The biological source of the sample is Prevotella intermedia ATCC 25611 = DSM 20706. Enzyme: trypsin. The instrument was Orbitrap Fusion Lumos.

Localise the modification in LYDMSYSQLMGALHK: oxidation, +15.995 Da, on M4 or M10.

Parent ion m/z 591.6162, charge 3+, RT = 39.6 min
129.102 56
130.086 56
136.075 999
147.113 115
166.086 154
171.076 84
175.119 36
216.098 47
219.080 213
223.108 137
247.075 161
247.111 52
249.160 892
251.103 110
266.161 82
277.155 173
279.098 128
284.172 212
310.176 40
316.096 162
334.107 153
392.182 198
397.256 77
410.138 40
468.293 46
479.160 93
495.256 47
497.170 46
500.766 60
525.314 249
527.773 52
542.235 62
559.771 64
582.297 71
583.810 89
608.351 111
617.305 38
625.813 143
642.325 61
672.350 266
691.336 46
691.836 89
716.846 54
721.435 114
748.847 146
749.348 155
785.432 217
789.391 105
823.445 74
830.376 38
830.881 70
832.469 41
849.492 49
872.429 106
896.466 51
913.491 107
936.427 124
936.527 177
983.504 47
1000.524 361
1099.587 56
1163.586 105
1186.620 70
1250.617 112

Supporting ion data: y6 at 672.350, y7 at 785.432 and y9 at 1000.524. Fit: M10, not M4. The modified residue is M10: LYDMSYSQLM(ox)GALHK.

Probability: 0.99
Assigned peaks:
y1	147.113
y2	284.172
y3	397.256
y4	468.293
y5	525.314
y6	672.350
y7	785.432
y8	913.491
y9	1000.524
y9 2+	500.766
y10	1163.586
y10 2+	582.297
y11	1250.617
y11 2+	625.813
y12 2+	691.336
y13 2+	748.847
y14 2+	830.376
b2	277.155
b3	392.182
y1-H2O	129.102
y1-NH3	130.086
y2-H2O	266.161
y6-CH4SO	608.351
y7-CH4SO	721.435
y8-CH4SO	849.492
y8-NH3	896.466
y9-CH4SO	936.527
y9-NH3	983.504
y10-CH4SO	1099.587
y11-CH4SO	1186.620
y11-NH3 2+	617.305
y13-CH4SO 2+	716.846
a2	249.160
internal SQ	216.098
internal MS	219.080
internal SY-CO	223.108
internal DM	247.075
internal SY	251.103
internal YD	279.098
internal DMS-H2O	316.096
internal DMS	334.107
internal YDM	410.138
internal YDMS	497.170
imm. Y	136.075
y13 2+ 13C	749.348
y14 2+ 13C	830.881
Likely co-fragmented peptide: VM(ox)M(ox)FFGQYK (2+), giving b2 247.111, y2 310.176, y4 495.256, y5 642.325, y6 789.391, y7 936.427